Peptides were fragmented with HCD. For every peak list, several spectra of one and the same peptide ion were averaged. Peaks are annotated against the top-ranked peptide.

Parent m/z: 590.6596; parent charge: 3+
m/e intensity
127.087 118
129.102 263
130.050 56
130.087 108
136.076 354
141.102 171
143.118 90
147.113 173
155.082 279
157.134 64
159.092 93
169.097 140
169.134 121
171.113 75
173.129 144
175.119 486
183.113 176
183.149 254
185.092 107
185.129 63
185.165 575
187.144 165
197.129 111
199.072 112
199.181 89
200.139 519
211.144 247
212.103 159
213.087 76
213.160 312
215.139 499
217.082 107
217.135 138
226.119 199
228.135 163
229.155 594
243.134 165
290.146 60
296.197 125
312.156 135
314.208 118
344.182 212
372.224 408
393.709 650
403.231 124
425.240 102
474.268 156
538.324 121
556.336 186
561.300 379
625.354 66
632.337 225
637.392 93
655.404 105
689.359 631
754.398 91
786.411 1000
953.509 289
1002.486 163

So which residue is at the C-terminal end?
Arginine, i.e. R.

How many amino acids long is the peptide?
The peptide has 17 residues.

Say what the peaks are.
175.12 y1 +R
290.15 y2 +D
403.23 y3 +I
474.27 y4 +A
561.30 y5 +S
632.34 y6 +A
689.36 y7 +G
786.41 y8 +P
393.71 y8++
1002.49 y10 +SE
213.16 b2 +LV
314.21 b3 +T
556.34 b5 +LE
655.40 b6 +V
296.20 b3-H2O
538.32 b5-H2O
637.39 b6-H2O
185.17 a2
127.09 int(PG-CO)
155.08 int(PG)
157.13 int(AI-CO)
185.13 int(AI)
187.14 int(TL-CO)
197.13 int(TL-H2O)
199.07 int(SE-H2O)
215.14 int(TL)
217.08 int(SE)
226.12 int(PGA)
243.13 int(LE)
344.18 int(TLE)

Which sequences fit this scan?
1) LVTLEVLSEPGASAIDR (prob. 0.99)

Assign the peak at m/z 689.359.
The ion at m/z 689.359 is y7, corresponding to the last 7 residues (GASAIDR), charge 1+.

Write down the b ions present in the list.
b2, b3, b5 and b6.

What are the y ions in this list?
y1, y2, y3, y4, y5, y6, y7, y8 and y10.

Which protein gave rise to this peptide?
Zinc/cadmium/lead-transporting P-type ATPase (zntA, P37617), residues 312 to 328.